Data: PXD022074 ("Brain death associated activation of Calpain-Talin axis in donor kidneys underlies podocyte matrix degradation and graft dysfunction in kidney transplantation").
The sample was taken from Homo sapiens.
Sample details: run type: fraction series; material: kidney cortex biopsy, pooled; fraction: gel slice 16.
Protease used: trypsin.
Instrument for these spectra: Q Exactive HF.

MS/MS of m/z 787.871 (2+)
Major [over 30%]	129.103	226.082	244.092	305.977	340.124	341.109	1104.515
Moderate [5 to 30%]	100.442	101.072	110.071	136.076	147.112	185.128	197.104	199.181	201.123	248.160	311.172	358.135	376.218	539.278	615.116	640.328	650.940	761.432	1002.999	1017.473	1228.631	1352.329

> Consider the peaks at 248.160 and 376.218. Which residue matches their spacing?
Difference 128.058, in line with glutamine (Q) (residue mass 128.059).

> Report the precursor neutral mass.
1573.727 Da, obtained as 2 × (m/z − 1.00728).

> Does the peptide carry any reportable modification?
No, none.

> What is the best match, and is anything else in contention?
QNDISTEFTYQTK (almost certain)

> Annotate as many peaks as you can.
y1 147.112 | y2 248.160 | y3 376.218 | y4 539.278 | y5 640.328 | y9 1104.515 | b3 358.135 | y1-H2O 129.103 | b2-NH3 226.082 | b3-H2O 340.124 | b3-NH3 341.109 | a1 101.072 | IS internal 201.123 | immonium Y 136.076

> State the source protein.
Ribokinase (RBKS, Q9H477), residues 90 to 102.

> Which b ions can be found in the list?
b3.

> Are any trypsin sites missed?
There are none.